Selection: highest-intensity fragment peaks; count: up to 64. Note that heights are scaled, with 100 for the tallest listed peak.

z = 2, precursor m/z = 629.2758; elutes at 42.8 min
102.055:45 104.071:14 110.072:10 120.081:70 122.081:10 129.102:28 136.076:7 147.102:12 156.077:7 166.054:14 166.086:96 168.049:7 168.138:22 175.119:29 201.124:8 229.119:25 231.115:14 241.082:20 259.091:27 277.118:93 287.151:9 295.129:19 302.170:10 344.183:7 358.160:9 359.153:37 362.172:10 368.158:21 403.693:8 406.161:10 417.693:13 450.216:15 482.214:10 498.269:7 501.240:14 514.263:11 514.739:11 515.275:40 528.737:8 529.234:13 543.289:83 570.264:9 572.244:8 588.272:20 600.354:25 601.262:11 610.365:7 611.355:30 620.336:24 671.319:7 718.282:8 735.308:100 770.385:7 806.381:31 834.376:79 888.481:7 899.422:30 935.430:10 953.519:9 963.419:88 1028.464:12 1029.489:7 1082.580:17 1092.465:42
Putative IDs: {"RETNSM[+15.9949]VEEF": "secure, 99%"}
Modifications: oxidation on M6
Elemental formula: C51H80N14O21S
Share of listed intensity explained: 63%
Bonds covered: 6 of 9
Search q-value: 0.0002
Source protein: Exosome complex exonuclease RRP44 (DIS3, Q9Y2L1)
Location: 657-666
Matched peaks: b6 = 735.308 | y1 = 166.086 | y2-18 = 277.118 | b8 = 963.419 | b7 = 834.376 | Imm-F = 120.081 | Imm-E = 102.055 | b9 = 1092.465 | b6-18^2+ = 359.153 | a7 = 806.381 | b8-64 = 899.422 | int(EE) = 259.091 | int(VE) = 229.119 | b6^2+ = 368.158 | int(EE-18) = 241.082 | b5 = 588.272 | y2 = 295.129 | b4 = 501.240 | b7^2+ = 417.693 | b9-64 = 1028.464 | a8 = 935.430 | b8^2+ = 482.214 | y3-18 = 406.161 | int(VEE) = 358.160 | b5-18 = 570.264 | int(VE-28) = 201.124 | b6-17 = 718.282

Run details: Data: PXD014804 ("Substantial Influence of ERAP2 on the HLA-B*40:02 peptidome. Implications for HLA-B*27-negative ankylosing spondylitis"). The sample analysed here came from Homo sapiens. Conditions of this sample: strain: HMy2.C1R transfected with HLA-B*40:02; material: B lymphoblastoid cells; extract: HLA class I-bound peptides (W6/32 immunoaffinity, acid elution). No digest: the peptides were measured without adding a protease. The instrument was Q Exactive, and the fragmentation method was HCD.